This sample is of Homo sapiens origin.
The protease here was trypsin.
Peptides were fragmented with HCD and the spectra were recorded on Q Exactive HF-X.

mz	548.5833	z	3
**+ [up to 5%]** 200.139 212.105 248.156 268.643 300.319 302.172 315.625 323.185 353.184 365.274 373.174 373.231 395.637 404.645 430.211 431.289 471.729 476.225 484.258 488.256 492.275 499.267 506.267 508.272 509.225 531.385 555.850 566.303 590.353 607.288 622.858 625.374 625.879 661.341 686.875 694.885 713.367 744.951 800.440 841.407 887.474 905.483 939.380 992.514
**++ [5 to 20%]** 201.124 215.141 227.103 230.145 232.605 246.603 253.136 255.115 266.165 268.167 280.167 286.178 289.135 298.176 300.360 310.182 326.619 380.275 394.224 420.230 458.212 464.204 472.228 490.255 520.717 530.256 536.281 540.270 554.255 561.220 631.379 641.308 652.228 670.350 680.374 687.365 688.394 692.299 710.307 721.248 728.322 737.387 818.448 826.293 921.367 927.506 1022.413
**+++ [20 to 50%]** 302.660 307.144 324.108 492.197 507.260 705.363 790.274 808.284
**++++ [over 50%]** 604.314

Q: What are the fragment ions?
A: y(2) at 307.144, y(3) at 420.230, y(4) at 507.260, y(5) at 604.314, y(5)^2 at 302.660, y(6) at 705.363, y(6)^2 at 353.184, y(7) at 818.448, y(8) at 905.483, y(9) at 992.514, b(2) at 324.108, b(4) at 492.197, b(4)^2 at 246.603, b(5) at 652.228, b(5)^2 at 326.619, b(7) at 826.293, b(8) at 939.380, b(9)^2 at 520.717, y(2)-H2O at 289.135, y(7)-H2O at 800.440, y(8)-H2O at 887.474, b(3)-H3PO4 at 323.185, b(4)-H3PO4 at 394.224, b(5)-H3PO4 at 554.255, b(6)-H2O at 721.248, b(7)-H3PO4 at 728.322, b(7)-H2O at 808.284, b(7)-H2O^2 at 404.645, b(8)-H3PO4 at 841.407, b(8)-H2O at 921.367, b(9)-H2O at 1022.413, b(9)-H3PO4^2 at 471.729, a(4) at 464.204, int. SL at 201.124, int. LT at 215.141, int. PSL-H2O at 280.167, int. PSL at 298.176, int. SLT at 302.172, int. PSLC(cam) at 458.212

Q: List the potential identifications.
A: RS(ph)PAC(cam)SSLTPSLC(cam)K 99%